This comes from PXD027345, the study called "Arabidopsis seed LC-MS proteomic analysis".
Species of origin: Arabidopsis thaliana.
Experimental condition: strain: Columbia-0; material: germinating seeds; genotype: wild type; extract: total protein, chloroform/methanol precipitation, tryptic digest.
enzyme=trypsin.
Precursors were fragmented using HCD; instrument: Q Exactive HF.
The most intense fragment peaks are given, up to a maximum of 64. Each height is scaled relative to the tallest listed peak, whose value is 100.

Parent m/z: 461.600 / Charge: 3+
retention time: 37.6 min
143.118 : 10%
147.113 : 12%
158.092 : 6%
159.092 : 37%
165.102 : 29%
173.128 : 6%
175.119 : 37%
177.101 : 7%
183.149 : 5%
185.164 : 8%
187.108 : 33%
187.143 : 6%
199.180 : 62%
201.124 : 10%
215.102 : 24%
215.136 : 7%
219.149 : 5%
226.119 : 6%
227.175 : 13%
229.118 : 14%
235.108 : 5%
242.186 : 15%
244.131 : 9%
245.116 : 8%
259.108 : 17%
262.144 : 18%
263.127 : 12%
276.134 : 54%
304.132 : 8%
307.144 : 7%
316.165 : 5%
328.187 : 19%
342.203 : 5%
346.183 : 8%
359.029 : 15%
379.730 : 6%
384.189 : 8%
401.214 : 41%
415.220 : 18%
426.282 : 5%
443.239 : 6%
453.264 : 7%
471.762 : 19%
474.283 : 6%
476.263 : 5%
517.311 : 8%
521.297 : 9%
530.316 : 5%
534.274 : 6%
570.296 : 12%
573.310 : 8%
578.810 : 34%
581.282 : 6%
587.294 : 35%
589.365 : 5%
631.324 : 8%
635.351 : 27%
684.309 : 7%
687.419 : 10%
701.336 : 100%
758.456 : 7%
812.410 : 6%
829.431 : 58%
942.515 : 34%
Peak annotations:
175.119 → y1+
401.214 → y3+
587.294 → y4+
701.336 → y5+
829.431 → y6+
415.220 → y6++
942.515 → y7+
471.762 → y7++
521.297 → y8++
578.810 → y9++
635.351 → y10++
227.175 → b2+
342.203 → b3+
158.092 → y1-NH3+
384.189 → y3-NH3+
684.309 → y5-NH3+
812.410 → y6-NH3+
570.296 → y9-NH3++
199.180 → a2+
187.108 → DV-CO internal
201.124 → LD-CO internal
215.102 → DV internal
229.118 → LD internal
242.186 → LK internal
328.187 → LDV internal
159.092 → W immonium
Possible peptides:
#1 ILDVLKNWPER	near certain, 99%
Formula: C64H103N17O17
Monoisotopic mass: 1381.7718 Da
Share of listed intensity explained: 65%
Bond coverage: 9 of 10